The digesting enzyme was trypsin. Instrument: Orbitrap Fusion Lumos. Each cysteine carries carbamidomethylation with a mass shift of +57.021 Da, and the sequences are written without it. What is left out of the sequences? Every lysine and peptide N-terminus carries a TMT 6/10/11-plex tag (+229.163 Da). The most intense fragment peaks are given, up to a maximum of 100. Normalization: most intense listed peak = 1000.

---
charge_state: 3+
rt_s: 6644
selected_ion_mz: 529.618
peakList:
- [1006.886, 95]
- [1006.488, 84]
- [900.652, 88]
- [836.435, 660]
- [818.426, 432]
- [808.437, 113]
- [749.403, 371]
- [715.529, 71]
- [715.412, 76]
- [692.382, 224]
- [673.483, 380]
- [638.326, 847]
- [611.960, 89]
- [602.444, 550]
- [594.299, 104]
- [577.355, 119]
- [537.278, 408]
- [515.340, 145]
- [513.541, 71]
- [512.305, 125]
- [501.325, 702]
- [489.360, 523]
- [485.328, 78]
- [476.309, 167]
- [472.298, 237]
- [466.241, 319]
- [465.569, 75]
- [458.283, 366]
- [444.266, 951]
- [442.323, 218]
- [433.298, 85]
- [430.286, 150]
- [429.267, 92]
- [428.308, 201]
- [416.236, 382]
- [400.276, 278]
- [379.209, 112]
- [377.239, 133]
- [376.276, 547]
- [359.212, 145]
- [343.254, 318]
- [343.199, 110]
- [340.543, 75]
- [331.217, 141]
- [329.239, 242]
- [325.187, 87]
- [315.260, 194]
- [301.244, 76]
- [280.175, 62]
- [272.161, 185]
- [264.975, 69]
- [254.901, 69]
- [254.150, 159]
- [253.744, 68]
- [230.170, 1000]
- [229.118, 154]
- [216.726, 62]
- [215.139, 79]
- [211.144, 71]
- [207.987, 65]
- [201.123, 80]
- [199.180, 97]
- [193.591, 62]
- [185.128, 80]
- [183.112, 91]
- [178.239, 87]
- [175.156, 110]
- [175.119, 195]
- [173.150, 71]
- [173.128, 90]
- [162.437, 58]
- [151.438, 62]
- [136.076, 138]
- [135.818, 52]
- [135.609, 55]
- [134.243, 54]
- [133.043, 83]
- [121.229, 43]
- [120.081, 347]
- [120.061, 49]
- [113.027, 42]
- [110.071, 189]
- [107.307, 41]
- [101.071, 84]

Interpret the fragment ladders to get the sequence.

Since the precursor at m/z 529.618 has charge 3+, its neutral mass is 1585.832 Da.

y ladder, starting at 19.018 for water plus a proton, read from the C-terminus:
y1 175.119: +156.101 = R
y3 379.209: +204.090 = a mass that would fit F + G
y4 466.241: +87.032 = S
y5 537.278: +71.037 = A
y6 638.326: +101.048 = T
Delta mass, final y ion to intact peptide (MH+): 948.51 = an open gap

b ions in order from the N-terminus, measured from a proton (1.007):
b1 377.239: +376.232 = F with the terminal +229.16
b2 476.309: +99.070 = V
b3 577.355: +101.046 = T
b4 692.382: +115.027 = D
b5 749.403: +57.021 = G
b6 836.435: +87.032 = S

b 836.435 plus y 638.326 differs from the neutral mass plus two protons by 113.09 = L/I

Together the steps give FVTDGSLTAS(204.090 Da)R, with each open stretch written as its mass. L stands for leucine or isoleucine, which have the same mass.

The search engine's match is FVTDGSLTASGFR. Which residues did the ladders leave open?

- GF: calculated 204.090, observed 204.090
The whole peptide comes to 1585.830 Da, against 1585.832 measured.

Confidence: 0.99
Fragment ions: {"cleaved tag": 230.17, "y6": 638.33, "b6": 836.44, "b6-H2O": 818.43, "y5": 537.28, "b5": 749.40, "immonium F": 120.08, "y4": 466.24, "b4": 692.38, "y1": 175.12, "b2": 476.31, "b1": 377.24, "b3": 577.36, "a6": 808.44, "y3": 379.21}